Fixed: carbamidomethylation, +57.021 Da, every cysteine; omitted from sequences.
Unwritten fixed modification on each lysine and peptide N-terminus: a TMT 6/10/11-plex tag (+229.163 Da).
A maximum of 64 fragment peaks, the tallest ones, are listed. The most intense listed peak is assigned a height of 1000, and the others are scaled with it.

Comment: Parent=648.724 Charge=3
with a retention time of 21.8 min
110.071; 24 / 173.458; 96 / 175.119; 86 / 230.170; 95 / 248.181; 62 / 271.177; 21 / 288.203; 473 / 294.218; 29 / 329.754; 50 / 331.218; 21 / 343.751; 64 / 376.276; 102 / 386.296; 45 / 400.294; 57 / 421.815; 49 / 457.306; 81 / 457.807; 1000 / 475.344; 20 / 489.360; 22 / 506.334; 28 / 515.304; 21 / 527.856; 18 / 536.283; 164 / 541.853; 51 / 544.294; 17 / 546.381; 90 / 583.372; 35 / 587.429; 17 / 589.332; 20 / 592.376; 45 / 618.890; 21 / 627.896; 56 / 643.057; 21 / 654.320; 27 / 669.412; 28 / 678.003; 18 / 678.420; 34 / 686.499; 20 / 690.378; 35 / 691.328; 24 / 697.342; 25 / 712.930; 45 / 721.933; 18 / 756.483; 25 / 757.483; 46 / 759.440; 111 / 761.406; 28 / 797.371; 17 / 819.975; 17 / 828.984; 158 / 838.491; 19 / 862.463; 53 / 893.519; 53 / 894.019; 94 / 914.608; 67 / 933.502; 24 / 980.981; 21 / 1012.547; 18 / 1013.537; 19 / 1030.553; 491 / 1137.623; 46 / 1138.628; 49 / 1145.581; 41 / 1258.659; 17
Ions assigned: 175.12 y(1) +R | 288.20 y(2) +L | 589.33 y(5) +SVD | 690.38 y(6) +T | 862.46 y(8) +TA | 933.50 y(9) +A | 1030.55 y(10) +P | 1145.58 y(11) +D | 1258.66 y(12) +I | 587.43 b(1) +K | 294.22 b(1)^2 | 686.50 b(2) +V | 343.75 b(2)^2 | 400.29 b(3)^2 +I | 914.61 b(4) +D | 457.81 b(4)^2 | 506.33 b(5)^2 +P | 541.85 b(6)^2 +A | 592.38 b(7)^2 +T | 627.90 b(8)^2 +A | 678.42 b(9)^2 +T | 721.93 b(10)^2 +S | 828.98 b(12)^2 +VD | 271.18 y(2)-NH3 | 1012.55 y(10)-H2O | 583.37 b(7)-H2O^2 | 618.89 b(8)-H2O^2 | 669.41 b(9)-H2O^2 | 712.93 b(10)-H2O^2 | 819.98 b(12)-H2O^2 | 230.17 intact tag
Sequence: KVIDPATATSVDLR - 99%
Explained intensity: 68%
From protein: T-complex protein 1 subunit delta (CCT4, P50991)
Location: 193-206
Species: Homo sapiens

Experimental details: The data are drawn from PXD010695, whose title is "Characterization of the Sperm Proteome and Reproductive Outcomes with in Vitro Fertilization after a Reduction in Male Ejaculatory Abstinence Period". Source species: Homo sapiens. The sample: material: sperm from semen; clinical group: normal. The digest was prepared with trypsin. Data were collected with HCD fragmentation on Orbitrap Fusion.